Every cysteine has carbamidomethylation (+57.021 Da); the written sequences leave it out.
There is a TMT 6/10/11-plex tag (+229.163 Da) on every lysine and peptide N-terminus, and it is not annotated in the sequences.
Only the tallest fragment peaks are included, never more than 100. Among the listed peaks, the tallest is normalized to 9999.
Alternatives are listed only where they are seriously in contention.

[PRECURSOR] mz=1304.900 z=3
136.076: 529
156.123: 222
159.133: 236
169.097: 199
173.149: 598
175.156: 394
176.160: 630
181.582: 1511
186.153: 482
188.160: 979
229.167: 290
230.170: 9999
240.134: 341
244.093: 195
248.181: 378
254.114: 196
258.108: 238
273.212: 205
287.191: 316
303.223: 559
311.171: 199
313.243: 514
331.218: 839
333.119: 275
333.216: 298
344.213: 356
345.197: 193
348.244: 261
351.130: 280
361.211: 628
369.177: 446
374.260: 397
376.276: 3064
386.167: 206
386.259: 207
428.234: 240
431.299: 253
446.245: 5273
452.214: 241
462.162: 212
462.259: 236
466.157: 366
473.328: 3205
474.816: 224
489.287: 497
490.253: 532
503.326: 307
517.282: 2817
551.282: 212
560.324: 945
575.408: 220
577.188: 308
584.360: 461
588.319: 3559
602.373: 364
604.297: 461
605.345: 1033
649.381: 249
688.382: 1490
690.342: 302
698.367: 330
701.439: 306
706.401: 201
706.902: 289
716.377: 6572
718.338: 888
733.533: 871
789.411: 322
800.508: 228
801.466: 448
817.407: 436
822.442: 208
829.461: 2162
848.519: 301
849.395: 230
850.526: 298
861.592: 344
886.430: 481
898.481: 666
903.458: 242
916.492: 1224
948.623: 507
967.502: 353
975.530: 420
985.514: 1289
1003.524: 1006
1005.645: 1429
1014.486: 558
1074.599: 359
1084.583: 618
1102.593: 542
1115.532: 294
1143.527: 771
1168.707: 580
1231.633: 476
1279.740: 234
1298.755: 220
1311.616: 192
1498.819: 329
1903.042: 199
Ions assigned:
376.28,y1
733.53,y2
861.59,y3
431.30,y3(2+)
948.62,y4
474.82,y4(2+)
1005.65,y5
503.33,y5(2+)
1168.71,y6
649.38,y7(2+)
706.40,y8(2+)
1498.82,y9
331.22,b1
446.25,b2
517.28,b3
588.32,b4
716.38,b5
829.46,b6
916.49,b7
1003.52,b8
1102.59,b9
1231.63,b10
1279.74,y7-18
428.23,b2-18
698.37,b5-18
898.48,b7-18
985.51,b8-18
1084.58,b9-18
303.22,a1
489.29,a3
560.32,a4
688.38,a5
801.47,a6
975.53,a8
1074.60,a9
244.09,internal NE
258.11,internal DAA
386.17,internal DAAQ
136.08,imm(Y)
230.17,intact tag
706.90,y8(2+)+i
Sequence: TDAAQISSVES[Phospho]TS[Phospho]EDM[Oxidation]NY[Phospho]SNEYGSQKK, 20%; TDAAQISSVES[Phospho]T[Phospho]S[Phospho]EDM[Oxidation]NYSNEYGSQKK, 20%; TDAAQISSVES[Phospho]TS[Phospho]EDM[Oxidation]NYS[Phospho]NEYGSQKK, 15%; TDAAQISSVES[Phospho]T[Phospho]SEDM[Oxidation]NY[Phospho]SNEYGSQKK, 15%
These differ only in where the modification sits.
Measured neutral mass: 3911.678 Da

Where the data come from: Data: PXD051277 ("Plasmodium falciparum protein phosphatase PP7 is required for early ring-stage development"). Taxonomy: Plasmodium falciparum 3D7. The sample: strain: 3D7 DiCre PP7-HA:loxP; material: schizonts (saponin-lysed parasite pellet); medium: RPMI 1640 with Albumax II in human erythrocytes; extract: SMOAC phosphopeptide enrichment, basic reversed-phase fractionation; tmt channels: vehicle (DMSO) vs rapamycin-induced PP7 disruption, 5 each; fraction: fraction 4. Proteolysis: trypsin. The peptide ions were fragmented by HCD; the mass spectrometer was Orbitrap Eclipse.